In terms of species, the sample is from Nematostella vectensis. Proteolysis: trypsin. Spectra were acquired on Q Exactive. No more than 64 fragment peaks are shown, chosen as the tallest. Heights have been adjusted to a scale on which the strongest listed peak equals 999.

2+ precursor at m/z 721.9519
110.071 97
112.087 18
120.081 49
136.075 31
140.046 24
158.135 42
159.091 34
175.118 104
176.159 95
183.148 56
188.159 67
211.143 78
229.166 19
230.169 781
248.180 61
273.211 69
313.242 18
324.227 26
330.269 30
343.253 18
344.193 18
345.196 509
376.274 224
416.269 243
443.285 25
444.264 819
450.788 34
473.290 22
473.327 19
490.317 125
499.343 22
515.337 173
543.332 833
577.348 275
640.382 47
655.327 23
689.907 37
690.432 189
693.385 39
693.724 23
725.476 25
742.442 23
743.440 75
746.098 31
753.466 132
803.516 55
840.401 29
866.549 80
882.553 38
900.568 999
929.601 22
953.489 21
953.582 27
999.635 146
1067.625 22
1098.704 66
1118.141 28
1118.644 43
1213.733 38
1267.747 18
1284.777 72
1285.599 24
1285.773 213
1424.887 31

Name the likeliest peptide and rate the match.
[TMT6plex]-DVVPLLSNK[TMT6plex], 0.99

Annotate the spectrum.
mz,ion
376.274,y1
490.317,y2
577.348,y3
690.432,y4
803.516,y5
900.568,y6
450.788,y6++
999.635,y7
1098.704,y8
345.196,b1
444.264,b2
543.332,b3
640.382,b4
753.466,b5
866.549,b6
953.582,b7
1067.625,b8
473.290,y2-NH3
882.553,y6-H2O
416.269,a2
515.337,a3
725.476,a5
183.148,int PL-CO
211.143,int PL
324.227,int PLL
230.169,cleaved tag

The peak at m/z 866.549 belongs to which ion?
The peak at m/z 866.549 is the ion b6, which here means the first 6 residues (DVVPLL), charge 1+.